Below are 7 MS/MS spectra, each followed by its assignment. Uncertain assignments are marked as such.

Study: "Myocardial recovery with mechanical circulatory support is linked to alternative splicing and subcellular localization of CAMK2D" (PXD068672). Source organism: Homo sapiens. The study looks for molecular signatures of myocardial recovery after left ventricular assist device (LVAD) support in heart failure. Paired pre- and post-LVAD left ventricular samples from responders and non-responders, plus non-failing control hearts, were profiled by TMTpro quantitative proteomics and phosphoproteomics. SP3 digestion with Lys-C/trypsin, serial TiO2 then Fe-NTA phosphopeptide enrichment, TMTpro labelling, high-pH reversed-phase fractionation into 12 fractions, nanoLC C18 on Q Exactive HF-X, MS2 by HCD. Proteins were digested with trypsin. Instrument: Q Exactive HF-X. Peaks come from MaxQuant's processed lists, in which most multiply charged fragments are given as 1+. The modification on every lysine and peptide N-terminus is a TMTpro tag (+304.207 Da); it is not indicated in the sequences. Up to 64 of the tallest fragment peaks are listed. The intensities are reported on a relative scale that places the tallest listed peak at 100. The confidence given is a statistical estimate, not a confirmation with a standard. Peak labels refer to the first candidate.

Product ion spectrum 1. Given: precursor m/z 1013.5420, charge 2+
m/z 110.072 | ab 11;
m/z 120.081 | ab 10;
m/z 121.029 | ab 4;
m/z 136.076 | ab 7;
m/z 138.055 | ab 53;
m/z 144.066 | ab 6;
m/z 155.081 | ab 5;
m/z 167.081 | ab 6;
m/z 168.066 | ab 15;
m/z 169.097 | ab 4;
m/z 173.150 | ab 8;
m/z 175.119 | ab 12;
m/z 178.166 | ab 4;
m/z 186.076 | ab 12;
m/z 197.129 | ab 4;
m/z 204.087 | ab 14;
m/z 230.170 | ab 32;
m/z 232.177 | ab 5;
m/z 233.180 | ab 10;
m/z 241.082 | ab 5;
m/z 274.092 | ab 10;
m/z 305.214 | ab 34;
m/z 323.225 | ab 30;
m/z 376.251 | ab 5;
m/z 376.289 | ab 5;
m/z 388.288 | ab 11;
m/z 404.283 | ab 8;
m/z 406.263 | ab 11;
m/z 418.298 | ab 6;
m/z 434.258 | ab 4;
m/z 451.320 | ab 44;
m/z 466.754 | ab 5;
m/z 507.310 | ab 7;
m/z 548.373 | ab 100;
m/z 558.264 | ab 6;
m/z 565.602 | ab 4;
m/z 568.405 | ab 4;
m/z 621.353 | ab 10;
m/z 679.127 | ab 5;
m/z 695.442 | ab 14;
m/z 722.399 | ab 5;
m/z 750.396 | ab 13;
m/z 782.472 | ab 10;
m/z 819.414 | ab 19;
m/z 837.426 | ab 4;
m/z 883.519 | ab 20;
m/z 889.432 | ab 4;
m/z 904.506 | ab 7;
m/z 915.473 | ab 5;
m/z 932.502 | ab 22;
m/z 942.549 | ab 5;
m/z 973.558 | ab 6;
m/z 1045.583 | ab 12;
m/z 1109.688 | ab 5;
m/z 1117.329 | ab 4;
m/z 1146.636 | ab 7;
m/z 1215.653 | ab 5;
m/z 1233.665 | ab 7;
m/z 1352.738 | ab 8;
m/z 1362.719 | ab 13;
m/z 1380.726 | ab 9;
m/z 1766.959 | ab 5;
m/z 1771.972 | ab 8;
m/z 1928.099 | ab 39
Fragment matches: 120.08 -> immonium F, 305.21 -> tag ion, 406.26 -> b1, 451.32 -> y1, 507.31 -> b2, 548.37 -> y2, 621.35 -> b3, 695.44 -> y3, 722.40 -> a4, 750.40 -> b4, 782.47 -> y4, 819.41 -> b5-H3PO4, 883.52 -> y5, 932.50 -> b6-H3PO4, 1045.58 -> b7-H3PO4, 1109.69 -> y7, 1146.64 -> b8-H3PO4, 1233.67 -> b9-H3PO4, 1380.73 -> b10-H3PO4
Interpretation: TTNES(+79.97)LLTSFPK
Match confidence: secure
Mods: phosphorylation on S5; Calculated mass: 2025.0681 Da; Matched intensity: 45%; Backbone bonds with an ion: 10 of 11; From protein: RB1-inducible coiled-coil protein 1 (RB1CC1, Q8TDY2); Protein positions: 249-260

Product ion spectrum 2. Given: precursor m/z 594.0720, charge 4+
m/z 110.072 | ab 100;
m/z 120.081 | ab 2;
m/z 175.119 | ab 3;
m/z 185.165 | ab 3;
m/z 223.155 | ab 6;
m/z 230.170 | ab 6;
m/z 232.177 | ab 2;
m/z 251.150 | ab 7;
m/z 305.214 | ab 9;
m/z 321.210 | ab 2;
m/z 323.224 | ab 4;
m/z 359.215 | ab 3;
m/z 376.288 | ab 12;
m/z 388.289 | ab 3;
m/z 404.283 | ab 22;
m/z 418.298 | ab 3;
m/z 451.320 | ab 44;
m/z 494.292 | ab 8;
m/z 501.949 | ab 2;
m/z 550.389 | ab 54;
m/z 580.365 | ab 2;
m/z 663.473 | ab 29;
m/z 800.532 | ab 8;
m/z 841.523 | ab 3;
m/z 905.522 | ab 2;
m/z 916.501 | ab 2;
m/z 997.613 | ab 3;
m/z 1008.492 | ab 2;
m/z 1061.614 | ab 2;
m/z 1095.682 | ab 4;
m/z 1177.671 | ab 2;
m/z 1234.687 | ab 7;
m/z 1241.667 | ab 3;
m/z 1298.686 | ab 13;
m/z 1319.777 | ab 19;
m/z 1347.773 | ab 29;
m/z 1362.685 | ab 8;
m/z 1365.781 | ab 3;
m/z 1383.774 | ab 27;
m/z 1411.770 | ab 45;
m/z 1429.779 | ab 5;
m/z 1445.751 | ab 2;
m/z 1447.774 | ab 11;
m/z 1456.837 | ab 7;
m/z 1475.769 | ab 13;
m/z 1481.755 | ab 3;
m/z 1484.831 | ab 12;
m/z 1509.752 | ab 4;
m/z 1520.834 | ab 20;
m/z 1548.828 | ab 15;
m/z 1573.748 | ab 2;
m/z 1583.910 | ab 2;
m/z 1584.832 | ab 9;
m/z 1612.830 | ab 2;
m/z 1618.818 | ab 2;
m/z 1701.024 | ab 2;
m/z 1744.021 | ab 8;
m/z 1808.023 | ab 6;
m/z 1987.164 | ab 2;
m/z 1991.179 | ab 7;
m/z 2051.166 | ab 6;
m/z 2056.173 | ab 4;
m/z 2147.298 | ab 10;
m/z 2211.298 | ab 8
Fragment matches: 110.07 -> immonium H, 223.16 -> int LH-CO, 251.15 -> int LH, 305.21 -> y5³⁺, 376.29 -> a1, 404.28 -> b1, 451.32 -> y1, 550.39 -> y2, 663.47 -> y3, 800.53 -> y4, 841.52 -> b5-CH4SO, 905.52 -> b5, 1362.69 -> b10-H3PO4, 1475.77 -> b11-H3PO4, 1509.75 -> b11-CH4SO, 1573.75 -> b11, 1612.83 -> b12-H3PO4
Interpretation: VPTM(+15.99)RPS(+79.97)M(+15.99)SGLHLVK
Match confidence: uncertain
Also possible: VPTM(+15.99)RPSM(+15.99)S(+79.97)GLHLVK [uncertain]
From protein: Acetyl-CoA carboxylase 2 (ACACB, O00763); Protein positions: 214-228

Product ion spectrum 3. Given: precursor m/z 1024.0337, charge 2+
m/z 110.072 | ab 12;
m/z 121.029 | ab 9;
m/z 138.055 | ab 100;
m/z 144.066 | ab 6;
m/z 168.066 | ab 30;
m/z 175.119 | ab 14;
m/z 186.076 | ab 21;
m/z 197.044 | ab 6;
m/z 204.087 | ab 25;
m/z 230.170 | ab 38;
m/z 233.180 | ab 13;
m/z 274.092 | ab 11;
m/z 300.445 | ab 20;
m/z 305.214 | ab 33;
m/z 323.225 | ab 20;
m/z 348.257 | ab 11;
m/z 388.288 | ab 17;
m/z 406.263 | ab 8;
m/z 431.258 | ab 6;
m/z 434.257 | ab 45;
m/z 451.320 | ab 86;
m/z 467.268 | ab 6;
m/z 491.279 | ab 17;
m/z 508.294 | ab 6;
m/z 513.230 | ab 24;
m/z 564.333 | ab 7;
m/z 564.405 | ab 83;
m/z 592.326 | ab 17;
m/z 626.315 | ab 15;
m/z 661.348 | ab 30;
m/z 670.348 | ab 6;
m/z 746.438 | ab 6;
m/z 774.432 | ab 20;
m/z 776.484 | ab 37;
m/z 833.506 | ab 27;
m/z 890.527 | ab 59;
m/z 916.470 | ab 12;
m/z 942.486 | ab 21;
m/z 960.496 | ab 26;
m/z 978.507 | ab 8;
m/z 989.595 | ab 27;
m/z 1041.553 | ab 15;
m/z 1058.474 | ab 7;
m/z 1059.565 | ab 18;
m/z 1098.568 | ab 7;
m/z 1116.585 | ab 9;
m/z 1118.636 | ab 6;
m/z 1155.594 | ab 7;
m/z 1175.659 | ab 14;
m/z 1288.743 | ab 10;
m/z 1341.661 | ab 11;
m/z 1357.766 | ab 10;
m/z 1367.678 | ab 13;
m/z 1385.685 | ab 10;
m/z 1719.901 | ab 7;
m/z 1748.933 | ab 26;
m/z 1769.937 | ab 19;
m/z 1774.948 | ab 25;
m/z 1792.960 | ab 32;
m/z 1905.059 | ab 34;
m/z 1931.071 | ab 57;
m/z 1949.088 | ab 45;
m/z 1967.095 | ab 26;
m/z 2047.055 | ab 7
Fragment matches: 305.21 -> tag ion, 406.26 -> a1, 434.26 -> b1, 451.32 -> y1, 491.28 -> b2, 564.33 -> a3, 564.41 -> y2, 592.33 -> b3, 661.35 -> b4-H3PO4, 774.43 -> b5-H3PO4, 776.48 -> y4, 833.51 -> y5, 890.53 -> y6, 960.50 -> b7-H3PO4, 989.60 -> y7, 1058.47 -> b7, 1059.57 -> b8-H3PO4, 1116.59 -> b9-H3PO4, 1118.64 -> y8, 1175.66 -> y9, 1288.74 -> y10, 1357.77 -> y11-H3PO4, 1385.69 -> b12-H3PO4, 2047.06 -> parent
Interpretation: EGTS(+79.97)LGEVGGPDLK
Match confidence: secure
Mods: phosphorylation on S4; Calculated mass: 2046.0531 Da; Matched intensity: 44%; Backbone bonds with an ion: 12 of 13; From protein: Nidogen-2 (NID2, Q14112); Protein positions: 367-380

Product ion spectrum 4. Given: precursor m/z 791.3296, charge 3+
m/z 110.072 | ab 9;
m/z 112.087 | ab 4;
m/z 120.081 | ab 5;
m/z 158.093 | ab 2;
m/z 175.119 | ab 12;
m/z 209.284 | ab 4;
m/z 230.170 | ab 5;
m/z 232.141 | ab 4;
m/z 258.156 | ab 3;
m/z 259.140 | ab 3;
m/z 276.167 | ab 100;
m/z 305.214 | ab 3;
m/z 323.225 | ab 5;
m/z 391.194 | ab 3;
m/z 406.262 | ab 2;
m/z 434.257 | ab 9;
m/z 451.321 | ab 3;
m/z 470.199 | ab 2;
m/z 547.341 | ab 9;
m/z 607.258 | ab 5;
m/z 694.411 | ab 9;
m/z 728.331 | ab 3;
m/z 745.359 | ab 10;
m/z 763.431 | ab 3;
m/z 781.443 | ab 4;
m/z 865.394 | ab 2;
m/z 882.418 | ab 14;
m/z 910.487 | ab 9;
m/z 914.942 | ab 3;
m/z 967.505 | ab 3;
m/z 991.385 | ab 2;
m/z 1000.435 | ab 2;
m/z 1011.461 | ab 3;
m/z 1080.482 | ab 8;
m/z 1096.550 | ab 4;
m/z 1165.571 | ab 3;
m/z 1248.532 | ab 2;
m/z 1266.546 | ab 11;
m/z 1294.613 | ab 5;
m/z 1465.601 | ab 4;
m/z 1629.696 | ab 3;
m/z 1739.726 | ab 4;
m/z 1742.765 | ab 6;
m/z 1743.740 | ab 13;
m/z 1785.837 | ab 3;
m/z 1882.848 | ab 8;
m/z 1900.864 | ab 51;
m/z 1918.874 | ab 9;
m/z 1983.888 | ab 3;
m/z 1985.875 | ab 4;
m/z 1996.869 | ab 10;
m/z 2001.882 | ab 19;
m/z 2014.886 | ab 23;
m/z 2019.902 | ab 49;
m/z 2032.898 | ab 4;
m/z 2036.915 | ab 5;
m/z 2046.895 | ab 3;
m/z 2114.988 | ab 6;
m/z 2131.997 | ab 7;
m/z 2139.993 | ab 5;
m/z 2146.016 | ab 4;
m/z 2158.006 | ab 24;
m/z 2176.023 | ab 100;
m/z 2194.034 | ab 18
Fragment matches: 110.07 -> immonium H, 112.09 -> immonium R-NH3, 120.08 -> immonium F, 158.09 -> y1-NH3, 175.12 -> y1, 258.16 -> y2-H2O, 259.14 -> y2-NH3, 276.17 -> y2, 305.21 -> tag ion, 391.19 -> y3, 406.26 -> a1, 434.26 -> b1, 547.34 -> b2, 694.41 -> b3, 745.36 -> y6-H3PO4, 763.43 -> b4-H2O, 781.44 -> b4, 882.42 -> y7-H3PO4, 910.49 -> b5, 967.51 -> b6, 1011.46 -> y8-H3PO4, 1096.55 -> b7, 1165.57 -> b8-H3PO4, 1294.61 -> b9-H3PO4
Interpretation: ELFSEGES(+79.97)EHS(+79.97)ERDTR
Match confidence: secure
Mods: phosphorylation on S8 and phosphorylation on S11; Calculated mass: 2370.9691 Da; Matched intensity: 34%; Backbone bonds with an ion: 10 of 15; From protein: Isoform 6 of Titin (TTN, Q8WZ42-6); Protein positions: 3454-3469

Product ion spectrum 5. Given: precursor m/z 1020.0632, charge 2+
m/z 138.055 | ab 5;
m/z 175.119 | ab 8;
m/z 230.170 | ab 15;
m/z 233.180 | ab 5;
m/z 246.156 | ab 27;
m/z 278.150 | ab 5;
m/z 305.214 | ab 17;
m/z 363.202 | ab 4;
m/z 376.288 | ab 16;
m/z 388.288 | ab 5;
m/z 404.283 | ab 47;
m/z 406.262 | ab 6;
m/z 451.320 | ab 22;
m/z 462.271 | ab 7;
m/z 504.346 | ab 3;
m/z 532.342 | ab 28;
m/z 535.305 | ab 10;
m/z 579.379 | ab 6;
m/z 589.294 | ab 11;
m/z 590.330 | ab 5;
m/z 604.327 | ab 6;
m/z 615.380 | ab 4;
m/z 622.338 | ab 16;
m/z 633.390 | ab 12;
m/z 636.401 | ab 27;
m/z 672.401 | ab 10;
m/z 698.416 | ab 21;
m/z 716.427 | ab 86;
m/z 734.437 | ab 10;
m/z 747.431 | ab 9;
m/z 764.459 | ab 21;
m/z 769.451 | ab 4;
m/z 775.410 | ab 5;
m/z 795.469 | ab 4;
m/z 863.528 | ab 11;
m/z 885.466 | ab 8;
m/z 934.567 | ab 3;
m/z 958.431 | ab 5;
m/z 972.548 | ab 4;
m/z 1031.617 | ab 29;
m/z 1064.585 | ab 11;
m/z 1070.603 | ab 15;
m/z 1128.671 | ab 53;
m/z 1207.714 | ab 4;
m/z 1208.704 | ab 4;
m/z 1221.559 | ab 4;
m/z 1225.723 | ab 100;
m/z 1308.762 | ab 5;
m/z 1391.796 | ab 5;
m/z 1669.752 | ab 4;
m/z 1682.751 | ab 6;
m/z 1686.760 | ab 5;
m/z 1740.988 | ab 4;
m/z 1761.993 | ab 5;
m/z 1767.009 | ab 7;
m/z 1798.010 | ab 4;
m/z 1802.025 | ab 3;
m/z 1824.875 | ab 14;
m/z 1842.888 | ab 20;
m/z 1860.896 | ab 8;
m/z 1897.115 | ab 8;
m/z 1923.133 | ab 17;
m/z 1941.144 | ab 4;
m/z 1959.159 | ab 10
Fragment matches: 305.21 -> tag ion, 363.20 -> int PPPA, 376.29 -> a1, 404.28 -> b1, 451.32 -> y1, 462.27 -> int PPPAV, 504.35 -> a2, 532.34 -> b2, 579.38 -> y2, 590.33 -> int PPPAVQ, 615.38 -> b3-H2O, 633.39 -> b3, 636.40 -> y3, 716.43 -> b4-H3PO4, 747.43 -> y4-NH3, 764.46 -> y4, 863.53 -> y5, 934.57 -> y6, 1031.62 -> y7, 1128.67 -> y8, 1208.70 -> y9-NH3, 1225.72 -> y9, 1308.76 -> y10-H3PO4
Interpretation: VQTT(+79.97)PPPAVQGQK
Match confidence: secure
Mods: phosphorylation on T4; Calculated mass: 2038.1109 Da; Matched intensity: 60%; Backbone bonds with an ion: 12 of 12; From protein: AP2-associated protein kinase 1 (AAK1, Q2M2I8); Protein positions: 603-615

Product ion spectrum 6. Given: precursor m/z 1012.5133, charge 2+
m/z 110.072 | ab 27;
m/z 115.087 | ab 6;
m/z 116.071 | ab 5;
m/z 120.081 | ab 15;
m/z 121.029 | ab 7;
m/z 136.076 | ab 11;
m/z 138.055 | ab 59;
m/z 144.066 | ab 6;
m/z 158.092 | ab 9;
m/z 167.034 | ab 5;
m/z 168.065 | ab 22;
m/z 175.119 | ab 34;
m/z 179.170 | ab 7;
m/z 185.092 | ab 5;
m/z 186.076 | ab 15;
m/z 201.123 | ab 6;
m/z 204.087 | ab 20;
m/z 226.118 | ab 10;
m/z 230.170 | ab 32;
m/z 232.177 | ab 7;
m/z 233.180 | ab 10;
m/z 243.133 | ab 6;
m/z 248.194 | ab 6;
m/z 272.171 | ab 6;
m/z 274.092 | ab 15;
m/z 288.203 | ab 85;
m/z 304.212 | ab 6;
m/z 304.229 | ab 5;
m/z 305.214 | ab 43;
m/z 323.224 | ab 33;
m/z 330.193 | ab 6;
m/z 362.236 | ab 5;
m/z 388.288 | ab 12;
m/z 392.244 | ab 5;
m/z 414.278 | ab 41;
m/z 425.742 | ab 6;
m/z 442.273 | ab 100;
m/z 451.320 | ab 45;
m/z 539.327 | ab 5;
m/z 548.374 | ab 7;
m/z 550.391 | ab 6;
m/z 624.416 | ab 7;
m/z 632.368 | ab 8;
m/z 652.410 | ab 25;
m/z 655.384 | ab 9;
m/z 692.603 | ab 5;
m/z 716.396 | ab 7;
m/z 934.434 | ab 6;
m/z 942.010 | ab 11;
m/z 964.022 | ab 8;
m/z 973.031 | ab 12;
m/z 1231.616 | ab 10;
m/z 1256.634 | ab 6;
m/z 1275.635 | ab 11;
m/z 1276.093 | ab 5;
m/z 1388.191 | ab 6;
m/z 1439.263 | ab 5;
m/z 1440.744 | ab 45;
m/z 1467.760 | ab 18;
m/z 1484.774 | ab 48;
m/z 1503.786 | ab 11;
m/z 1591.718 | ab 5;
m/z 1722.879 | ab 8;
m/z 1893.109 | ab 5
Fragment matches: 110.07 -> immonium H, 136.08 -> immonium Y, 158.09 -> y1-NH3, 175.12 -> y1, 288.20 -> y2, 305.21 -> tag ion, 414.28 -> a1, 442.27 -> b1, 539.33 -> b2, 624.42 -> a3, 652.41 -> b3, 716.40 -> y6, 1484.77 -> y13-H3PO4
Interpretation: HPLPQYTS(+79.97)LAEDLR
Match confidence: uncertain
Also possible: HPLPQYT(+79.97)SLAEDLR [outside chance]
From protein: Nebulin-related-anchoring protein (NRAP, Q86VF7); Protein positions: 1140-1153

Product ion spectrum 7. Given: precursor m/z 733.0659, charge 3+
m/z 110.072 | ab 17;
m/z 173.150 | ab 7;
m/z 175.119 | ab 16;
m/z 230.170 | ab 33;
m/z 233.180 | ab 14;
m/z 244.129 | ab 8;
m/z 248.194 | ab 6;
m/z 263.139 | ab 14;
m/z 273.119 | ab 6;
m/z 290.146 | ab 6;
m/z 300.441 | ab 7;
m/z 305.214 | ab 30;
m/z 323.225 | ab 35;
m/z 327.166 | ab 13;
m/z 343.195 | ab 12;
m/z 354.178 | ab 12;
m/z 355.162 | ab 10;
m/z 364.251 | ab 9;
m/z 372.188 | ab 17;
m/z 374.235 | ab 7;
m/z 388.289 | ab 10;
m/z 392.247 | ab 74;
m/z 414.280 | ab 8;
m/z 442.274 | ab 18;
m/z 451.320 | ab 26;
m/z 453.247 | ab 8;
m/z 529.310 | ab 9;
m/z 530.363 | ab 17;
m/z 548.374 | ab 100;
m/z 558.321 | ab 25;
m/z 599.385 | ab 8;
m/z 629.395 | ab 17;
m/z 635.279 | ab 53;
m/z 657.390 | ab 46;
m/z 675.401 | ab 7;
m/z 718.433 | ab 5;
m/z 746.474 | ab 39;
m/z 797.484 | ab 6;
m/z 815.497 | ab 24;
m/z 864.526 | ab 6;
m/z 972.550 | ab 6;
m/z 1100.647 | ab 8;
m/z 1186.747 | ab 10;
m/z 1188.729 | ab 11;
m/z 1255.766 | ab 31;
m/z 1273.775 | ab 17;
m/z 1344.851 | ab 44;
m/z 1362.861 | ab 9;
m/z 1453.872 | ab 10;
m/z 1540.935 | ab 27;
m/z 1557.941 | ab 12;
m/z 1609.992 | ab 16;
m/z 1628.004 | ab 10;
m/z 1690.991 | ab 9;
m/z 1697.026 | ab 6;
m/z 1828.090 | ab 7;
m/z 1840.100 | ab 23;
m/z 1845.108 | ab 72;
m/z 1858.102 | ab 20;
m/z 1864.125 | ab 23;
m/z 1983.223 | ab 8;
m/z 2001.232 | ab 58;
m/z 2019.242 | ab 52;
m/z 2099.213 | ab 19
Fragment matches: 305.21 -> tag ion, 364.25 -> a1, 392.25 -> b1, 451.32 -> y1, 530.36 -> y2-H2O, 548.37 -> y2, 558.32 -> b3-H3PO4, 657.39 -> b4-H3PO4, 746.47 -> y4, 815.50 -> y5-H3PO4, 1186.75 -> b6-H3PO4, 1344.85 -> y7-H3PO4
Interpretation: SPS(+79.97)VPKS(+79.97)PTPK
Match confidence: favoured
Also possible: SPS(+79.97)VPKSPT(+79.97)PK [outside chance]
From protein: Alpha-parvin (PARVA, Q9NVD7); Protein positions: 8-18